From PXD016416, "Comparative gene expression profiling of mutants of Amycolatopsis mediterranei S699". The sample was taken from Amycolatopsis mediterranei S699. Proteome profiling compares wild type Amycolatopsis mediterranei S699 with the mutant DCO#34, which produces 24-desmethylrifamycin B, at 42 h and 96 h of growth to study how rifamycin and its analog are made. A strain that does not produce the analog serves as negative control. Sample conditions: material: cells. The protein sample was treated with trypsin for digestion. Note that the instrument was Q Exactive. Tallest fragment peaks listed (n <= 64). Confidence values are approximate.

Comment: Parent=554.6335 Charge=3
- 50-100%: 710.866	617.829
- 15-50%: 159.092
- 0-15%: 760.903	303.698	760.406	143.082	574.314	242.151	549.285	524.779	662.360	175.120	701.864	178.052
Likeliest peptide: AAVWSVTSWTELRR, 0.90
PTMs: none; Calculated monoisotopic mass: 1660.8685 Da; Matched intensity: 88%; Cleavages seen: 6 of 13; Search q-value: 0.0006; Protein match: Pyruvate dehydrogenase E1 component (aceE, A0A9R0NTZ8); Order not fixed by the main ion series: T7-R13
Ions assigned: 710.87 [y11++] | 617.83 [y10++] | 159.09 [immonium W] | 760.90 [y12++ 13C] | 760.41 [y12++] | 143.08 [b2] | 574.31 [y9++] | 242.15 [b3] | 524.78 [y8++] | 175.12 [y1] | 701.86 [y11-H2O++]